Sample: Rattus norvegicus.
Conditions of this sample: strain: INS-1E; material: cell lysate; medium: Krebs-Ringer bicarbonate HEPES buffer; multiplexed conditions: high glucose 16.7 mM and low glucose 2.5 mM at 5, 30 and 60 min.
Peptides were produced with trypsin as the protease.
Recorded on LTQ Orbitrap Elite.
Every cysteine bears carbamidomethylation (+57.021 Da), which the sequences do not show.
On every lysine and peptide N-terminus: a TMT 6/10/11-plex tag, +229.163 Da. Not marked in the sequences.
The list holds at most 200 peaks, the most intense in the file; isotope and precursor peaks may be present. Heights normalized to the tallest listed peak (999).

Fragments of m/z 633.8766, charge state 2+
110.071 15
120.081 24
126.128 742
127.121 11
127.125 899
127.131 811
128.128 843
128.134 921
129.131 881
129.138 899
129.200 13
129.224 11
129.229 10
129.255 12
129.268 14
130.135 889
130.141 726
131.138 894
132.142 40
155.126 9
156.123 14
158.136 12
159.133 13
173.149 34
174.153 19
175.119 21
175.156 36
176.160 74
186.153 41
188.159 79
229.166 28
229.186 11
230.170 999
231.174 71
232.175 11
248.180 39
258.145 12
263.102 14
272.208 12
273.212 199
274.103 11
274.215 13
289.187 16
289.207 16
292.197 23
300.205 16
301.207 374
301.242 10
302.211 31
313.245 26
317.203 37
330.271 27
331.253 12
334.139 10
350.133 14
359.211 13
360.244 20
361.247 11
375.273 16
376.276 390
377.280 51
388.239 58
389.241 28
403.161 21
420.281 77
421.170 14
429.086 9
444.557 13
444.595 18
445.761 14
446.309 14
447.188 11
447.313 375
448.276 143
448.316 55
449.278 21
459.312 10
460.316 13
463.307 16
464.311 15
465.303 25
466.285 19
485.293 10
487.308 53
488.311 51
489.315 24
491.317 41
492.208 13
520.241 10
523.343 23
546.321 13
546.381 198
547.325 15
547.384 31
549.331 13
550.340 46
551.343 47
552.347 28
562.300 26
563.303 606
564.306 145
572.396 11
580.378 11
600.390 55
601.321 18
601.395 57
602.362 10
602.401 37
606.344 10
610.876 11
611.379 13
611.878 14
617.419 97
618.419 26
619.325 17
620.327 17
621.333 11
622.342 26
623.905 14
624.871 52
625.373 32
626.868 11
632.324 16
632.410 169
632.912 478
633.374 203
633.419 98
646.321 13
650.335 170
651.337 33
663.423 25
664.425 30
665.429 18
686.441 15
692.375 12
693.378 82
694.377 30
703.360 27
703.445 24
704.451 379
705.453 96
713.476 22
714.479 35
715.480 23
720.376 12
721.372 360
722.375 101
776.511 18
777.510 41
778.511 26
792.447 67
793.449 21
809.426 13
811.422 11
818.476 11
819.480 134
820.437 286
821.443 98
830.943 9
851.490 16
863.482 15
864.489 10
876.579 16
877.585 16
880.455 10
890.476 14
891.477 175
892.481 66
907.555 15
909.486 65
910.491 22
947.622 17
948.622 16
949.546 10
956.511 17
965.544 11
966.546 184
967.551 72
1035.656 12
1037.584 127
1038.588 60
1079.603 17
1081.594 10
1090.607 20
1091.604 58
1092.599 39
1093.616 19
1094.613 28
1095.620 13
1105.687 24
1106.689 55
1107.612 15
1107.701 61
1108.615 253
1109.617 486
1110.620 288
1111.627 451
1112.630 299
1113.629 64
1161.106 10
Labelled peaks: 120.081 = imm F, 126.128 = tag reporter, 127.121 = tag reporter, 127.125 = tag reporter, 127.131 = tag reporter, 128.128 = tag reporter, 128.134 = tag reporter, 129.131 = tag reporter, 129.138 = tag reporter, 130.135 = tag reporter, 130.141 = tag reporter, 131.138 = tag reporter, 132.142 = tag reporter isotope, 230.170 = cleaved tag, 231.174 = cleaved tag isotope, 232.175 = cleaved tag 2nd isotope, 258.145 = internal SAV, 263.102 = internal FD, 273.212 = a1, 274.103 = internal DSA, 274.215 = a1 isotope, 301.207 = b1, 302.211 = b1 isotope, 350.133 = internal FDS, 376.276 = y1, 377.280 = y1 isotope, 420.281 = a2, 421.170 = internal FDSA, 447.313 = y2, 448.276 = b2, 448.316 = y2 isotope, 449.278 = b2 isotope, 546.381 = y3, 547.384 = y3 isotope, 563.303 = b3, 564.306 = b3 isotope, 600.390 = y4-NH3, 617.419 = y4, 618.419 = y4 isotope, 622.342 = a4, 624.871 = parent-H2O++, 625.373 = parent-H2O++ isotope, 650.335 = b4, 651.337 = b4 isotope, 686.441 = y5-H2O, 693.378 = a5, 694.377 = a5 isotope, 703.360 = b5-H2O, 704.451 = y5, 705.453 = y5 isotope, 721.372 = b5, 722.375 = b5 isotope, 792.447 = a6, 793.449 = a6 isotope, 819.480 = y6, 820.437 = b6, 821.443 = b6 isotope, 863.482 = a7, 864.489 = a7 isotope, 891.477 = b7, 892.481 = b7 isotope, 966.546 = y7, 967.551 = y7 isotope
Suggested sequence: AFDSAVAK
Confidence: 99%
PTMs: only the fixed ones
Mass error: +0.1 ppm
Intensity explained: 73%
Cleavages seen: 7 of 7
Protein match: MICOS complex subunit Mic60 (Immt, Q3KR86)
Order taken from the database: none